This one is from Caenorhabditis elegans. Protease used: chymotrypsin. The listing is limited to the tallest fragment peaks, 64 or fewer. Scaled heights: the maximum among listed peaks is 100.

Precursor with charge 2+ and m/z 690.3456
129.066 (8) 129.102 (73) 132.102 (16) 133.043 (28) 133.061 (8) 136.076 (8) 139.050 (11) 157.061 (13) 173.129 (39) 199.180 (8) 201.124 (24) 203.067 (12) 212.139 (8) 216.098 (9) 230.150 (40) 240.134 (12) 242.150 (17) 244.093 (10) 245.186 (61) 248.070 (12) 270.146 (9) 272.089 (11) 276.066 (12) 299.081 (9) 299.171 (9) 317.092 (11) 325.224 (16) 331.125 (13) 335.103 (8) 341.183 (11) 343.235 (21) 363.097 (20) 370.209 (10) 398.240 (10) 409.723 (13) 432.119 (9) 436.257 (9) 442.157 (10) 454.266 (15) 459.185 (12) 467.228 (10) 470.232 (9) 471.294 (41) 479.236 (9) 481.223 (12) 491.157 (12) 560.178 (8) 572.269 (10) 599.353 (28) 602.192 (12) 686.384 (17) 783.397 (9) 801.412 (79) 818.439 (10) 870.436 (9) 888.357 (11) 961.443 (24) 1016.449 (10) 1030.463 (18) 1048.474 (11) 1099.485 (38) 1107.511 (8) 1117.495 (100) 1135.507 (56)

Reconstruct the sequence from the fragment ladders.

Neutral mass 1378.677 Da (precursor m/z 690.3456, 2+).

b ions: N-terminus first, starting mass one proton (1.007):
b2 230.150: +229.143 = a gap that may be K + T (this step gives no order)
b3 343.235: +113.085 = L/I
b4 471.294: +128.059 = Q
b? 599.353: +128.059 = a gap that may be Q, or A + G (this step gives no order)
b? 686.384: +87.031 = S
b? 801.412: +115.028 = D
b? 961.443: +160.031 = C(+57.02)
b? 1048.474: +87.031 = S
b? 1135.507: +87.033 = S
Beyond the last b ion, up to the whole peptide (MH+, less water): 226.17 = maybe L/I + L/I

These singly charged ions give only part of the sequence: <gap 229.143>LQ<gap 128.059>SDC[+57.0215]SS<gap 226.17>. Each L may be isoleucine.

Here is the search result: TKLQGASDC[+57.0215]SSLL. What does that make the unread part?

229.143 Da is TK, whose residues add up to 229.143.
128.059 Da is GA, whose residues add up to 128.059.
226.17 Da is LL, whose residues add up to 226.168.
The whole peptide comes to 1378.676 Da, against 1378.677 measured.

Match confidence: 99%
Fragment assignments: y1 132.10, y2 245.19, b2 230.15, b3 343.24, b4 471.29, b6 599.35, b7 686.38, b8 801.41, b9 961.44, b9++ 481.22, b10 1048.47, b11 1135.51, b2-H2O 212.14, b3-H2O 325.22, b4-NH3 454.27, b8-H2O 783.40, b10-H2O 1030.46, b11-H2O 1117.50, a11 1107.51, int GA 129.07, int SL-CO 173.13, int SL 201.12, int SD 203.07, int GAS 216.10, int LQ 242.15, int C[+57.0215]S 248.07, int DC[+57.0215] 276.07, int LQG 299.17, int C[+57.0215]SS-H2O 317.09, int GASD 331.13, int C[+57.0215]SS 335.10, int SDC[+57.0215] 363.10, int LQGA 370.21, immonium C(cam) 133.04